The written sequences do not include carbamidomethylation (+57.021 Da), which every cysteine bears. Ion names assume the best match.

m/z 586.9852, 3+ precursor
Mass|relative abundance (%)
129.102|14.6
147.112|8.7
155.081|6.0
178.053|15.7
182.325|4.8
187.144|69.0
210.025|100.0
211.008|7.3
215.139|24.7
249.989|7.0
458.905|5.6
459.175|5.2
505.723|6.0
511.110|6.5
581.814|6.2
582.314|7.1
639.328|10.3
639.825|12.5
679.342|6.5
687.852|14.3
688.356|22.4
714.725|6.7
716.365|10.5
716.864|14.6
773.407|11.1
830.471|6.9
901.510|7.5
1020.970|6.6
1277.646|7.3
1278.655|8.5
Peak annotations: 129.102 -> y1-H2O, 147.112 -> y1, 187.144 -> a2, 215.139 -> b2, 581.814 -> y11²⁺, 582.314 -> y11²⁺ 13C, 639.328 -> y12²⁺, 639.825 -> y12²⁺ 13C, 679.342 -> y13-NH3²⁺, 687.852 -> y13²⁺, 688.356 -> y13²⁺ 13C, 716.365 -> y14²⁺, 716.864 -> y14²⁺ 13C, 830.471 -> y7, 901.510 -> y8, 1277.646 -> y12, 1278.655 -> y12 13C
Suggested sequence: TILGPN(+0.98)GGFAGEERLVK [0.98]
Modified residues: deamidation on N6 | Formula: C78H127N21O25 | Error: +1.5 ppm | Cleavages seen: 8 of 16 | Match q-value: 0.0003 | Order not fixed by the main ion series: T1-I2, G7-F9, G11-V16

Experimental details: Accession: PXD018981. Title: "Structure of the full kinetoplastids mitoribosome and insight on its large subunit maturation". The study's record names Leishmania tarentolae and Trypanosoma cruzi cruzi. The peptides come from proteins digested with trypsin. These spectra were measured on Q Exactive.